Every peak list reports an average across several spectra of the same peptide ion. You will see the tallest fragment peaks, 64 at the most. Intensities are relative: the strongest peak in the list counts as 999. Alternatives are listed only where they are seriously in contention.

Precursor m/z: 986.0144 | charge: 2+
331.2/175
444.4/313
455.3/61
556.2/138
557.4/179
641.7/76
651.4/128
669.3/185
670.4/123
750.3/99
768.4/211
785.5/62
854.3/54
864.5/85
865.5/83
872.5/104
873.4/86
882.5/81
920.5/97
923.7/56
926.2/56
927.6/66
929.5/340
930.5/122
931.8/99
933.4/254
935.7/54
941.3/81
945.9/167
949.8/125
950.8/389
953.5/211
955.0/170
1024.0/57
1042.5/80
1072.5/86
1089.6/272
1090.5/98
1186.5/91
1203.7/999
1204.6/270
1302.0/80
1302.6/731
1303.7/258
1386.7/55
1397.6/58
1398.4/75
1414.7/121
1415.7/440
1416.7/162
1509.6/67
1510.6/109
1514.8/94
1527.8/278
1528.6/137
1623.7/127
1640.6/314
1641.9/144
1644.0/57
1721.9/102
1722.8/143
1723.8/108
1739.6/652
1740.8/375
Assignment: TPEEVIVNC[Carbamidomethyl]GSDIIIVGR (prob. 0.99)
PTMs: carbamidomethylation on C9
Explained intensity: 72%
Backbone bonds with an ion: 14 of 17
Protein: Orotidine 5'-phosphate decarboxylase (ura4, P14965)
Protein's organism: Schizosaccharomyces pombe
Assignments:
331.2 → y3
444.4 → y4
557.4 → y5
785.5 → y7
872.5 → y8
929.5 → y9
1089.6 → y10
1203.7 → y11
1302.6 → y12
1415.7 → y13
1514.8 → y14
1644.0 → y15
935.7 → y17++
556.2 → b5
669.3 → b6
768.4 → b7
882.5 → b8
1042.5 → b9
1186.5 → b11
1414.7 → b13
1527.8 → b14
1640.6 → b15
1739.6 → b16
1072.5 → y10-NH3
651.4 → b6-H2O
750.3 → b7-H2O
864.5 → b8-H2O
1509.6 → b14-H2O
1510.6 → b14-NH3
1623.7 → b15-NH3
1721.9 → b16-H2O
1722.8 → b16-NH3
1386.7 → a13
930.5 → y9 isotope
1090.5 → y10 isotope
1204.6 → y11 isotope
1303.7 → y12 isotope
1416.7 → y13 isotope
1723.8 → b16-NH3 isotope

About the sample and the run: Organism of origin: Schizosaccharomyces pombe. The experiment used CID for fragmentation. MS2 resolution: low (0.5 m/z tolerance).